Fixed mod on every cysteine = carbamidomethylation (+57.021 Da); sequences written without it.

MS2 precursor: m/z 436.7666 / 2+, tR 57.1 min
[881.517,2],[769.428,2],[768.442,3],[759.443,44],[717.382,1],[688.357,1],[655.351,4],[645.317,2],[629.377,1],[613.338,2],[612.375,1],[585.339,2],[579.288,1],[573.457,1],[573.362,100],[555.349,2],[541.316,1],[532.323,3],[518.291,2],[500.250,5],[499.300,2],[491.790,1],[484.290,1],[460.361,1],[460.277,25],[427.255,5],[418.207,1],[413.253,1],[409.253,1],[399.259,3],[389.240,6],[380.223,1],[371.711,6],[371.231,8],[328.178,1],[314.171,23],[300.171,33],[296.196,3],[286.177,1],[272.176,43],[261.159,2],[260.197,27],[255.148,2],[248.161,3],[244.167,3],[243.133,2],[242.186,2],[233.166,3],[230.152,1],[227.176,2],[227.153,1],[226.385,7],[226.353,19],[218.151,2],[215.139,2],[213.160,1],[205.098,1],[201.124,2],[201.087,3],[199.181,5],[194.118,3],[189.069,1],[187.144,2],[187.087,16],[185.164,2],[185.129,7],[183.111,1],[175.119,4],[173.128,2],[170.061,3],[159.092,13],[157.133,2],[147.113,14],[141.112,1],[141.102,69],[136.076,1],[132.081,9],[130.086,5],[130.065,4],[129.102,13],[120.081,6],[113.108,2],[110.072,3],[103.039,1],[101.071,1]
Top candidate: LWLAELK
Posterior probability: 0.99
Theoretical neutral mass: 871.5167 Da
Explained intensity: 64%
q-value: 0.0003
From protein: NEDD4-binding protein 3 (N4BP3, O15049)
Protein positions: 292-298
Protein's organism: Homo sapiens
Neutral mass: 871.519 Da
Residues whose order the peaks leave open: none
Matched peaks:
129.102  y1-H2O
130.086  y1-NH3
147.113  y1
157.133  int LA-CO
159.092  W immonium
185.129  int LA
201.087  int AE
215.139  int EL-CO
242.186  y2-H2O
243.133  int EL
260.197  y2
272.176  a2
300.171  b2
314.171  int LAE
371.231  y3-H2O
371.711  y6-NH3++
380.223  y6++
389.240  y3
413.253  b3
427.255  int LAEL
460.277  y4
484.290  b4
500.250  int WLAE
555.349  y5-H2O
573.362  y5
585.339  a5
613.338  b5
759.443  y6

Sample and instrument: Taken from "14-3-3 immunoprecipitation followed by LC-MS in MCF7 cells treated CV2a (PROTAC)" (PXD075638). Sample: Homo sapiens. The study tests whether a molecular glue-based PROTAC (CV2a), linking a 14-3-3/ERα stabilizer to a VHL ligand, stabilizes the 14-3-3/ERα complex in cells. MCF7 cells were treated with vehicle (DMSO) or 10 µM CV2a for 6 or 24 h, and endogenous 14-3-3 was immunoprecipitated and its interactors were profiled by label-free LC-MS/MS. Conditions of this sample: strain: MCF7; material: cells; extract: pan-14-3-3 immunoprecipitation. enzyme=trypsin. Mass spectrometer: Orbitrap Exploris 480. Fragmentation method: HCD.